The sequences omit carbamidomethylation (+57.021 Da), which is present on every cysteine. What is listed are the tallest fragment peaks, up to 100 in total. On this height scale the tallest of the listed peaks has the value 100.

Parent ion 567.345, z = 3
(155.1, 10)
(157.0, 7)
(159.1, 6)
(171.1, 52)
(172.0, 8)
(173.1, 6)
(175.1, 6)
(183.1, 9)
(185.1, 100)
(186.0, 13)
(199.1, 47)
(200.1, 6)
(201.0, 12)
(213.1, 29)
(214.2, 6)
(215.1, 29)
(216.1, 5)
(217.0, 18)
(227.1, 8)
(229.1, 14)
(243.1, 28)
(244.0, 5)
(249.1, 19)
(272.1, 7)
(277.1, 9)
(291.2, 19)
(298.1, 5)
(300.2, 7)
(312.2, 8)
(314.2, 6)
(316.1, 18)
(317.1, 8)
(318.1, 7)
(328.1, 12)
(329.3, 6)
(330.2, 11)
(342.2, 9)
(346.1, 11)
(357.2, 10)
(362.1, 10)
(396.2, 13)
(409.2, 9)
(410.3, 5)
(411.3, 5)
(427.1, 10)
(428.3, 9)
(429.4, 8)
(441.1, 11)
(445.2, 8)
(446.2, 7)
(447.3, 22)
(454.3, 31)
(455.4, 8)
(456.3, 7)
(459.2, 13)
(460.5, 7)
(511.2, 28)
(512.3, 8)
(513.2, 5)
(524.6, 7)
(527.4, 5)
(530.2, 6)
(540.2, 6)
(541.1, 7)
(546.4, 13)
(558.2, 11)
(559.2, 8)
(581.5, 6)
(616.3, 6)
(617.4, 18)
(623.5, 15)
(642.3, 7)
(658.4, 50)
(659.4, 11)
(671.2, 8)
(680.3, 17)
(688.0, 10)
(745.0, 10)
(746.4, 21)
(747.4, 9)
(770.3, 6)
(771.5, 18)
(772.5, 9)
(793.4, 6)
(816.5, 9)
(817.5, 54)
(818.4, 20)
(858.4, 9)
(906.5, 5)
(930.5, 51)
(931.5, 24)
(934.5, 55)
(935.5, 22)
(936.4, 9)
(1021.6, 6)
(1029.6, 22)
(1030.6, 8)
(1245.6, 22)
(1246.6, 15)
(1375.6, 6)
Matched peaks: y1 +K(+8) = 155.1 | y2 +K(+8) = 291.2 | y4 +GV = 447.3 | y5 +V = 546.4 | y6 +A = 617.4 | y7 +E = 746.4 | y8 +A = 817.5 | y8++ = 409.2 | y9 +I = 930.5 | y10 +V = 1029.6 | y12 +SE = 1245.6 | y12++ = 623.5 | y13++ +E = 688.0 | y13+++ = 459.2 | b2 +VI = 213.1 | b6 = 671.2 | b7 +V = 770.3 | a2 = 185.1 | y7 13C = 747.4 | y8 13C = 818.4 | y9 13C = 931.5 | y10 13C = 1030.6 | y12 13C = 1246.6
Hits:
- VILESEVIAEAVGVK(+8)K(+8): confident, 99%
Explained intensity: 36% | Backbone bonds with an ion: 12 of 15 | Protein's organism: Homo sapiens | Precursor neutral mass: 1699.013 Da | Residues whose order the peaks leave open: V1-I2, S5-E6, G13-V14

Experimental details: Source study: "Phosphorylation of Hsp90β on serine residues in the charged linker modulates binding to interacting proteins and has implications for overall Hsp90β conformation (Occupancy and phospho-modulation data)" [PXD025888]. Source organism: Homo sapiens. Mass spectrometer: Orbitrap Fusion. Fragment tolerance: 0.5 m/z.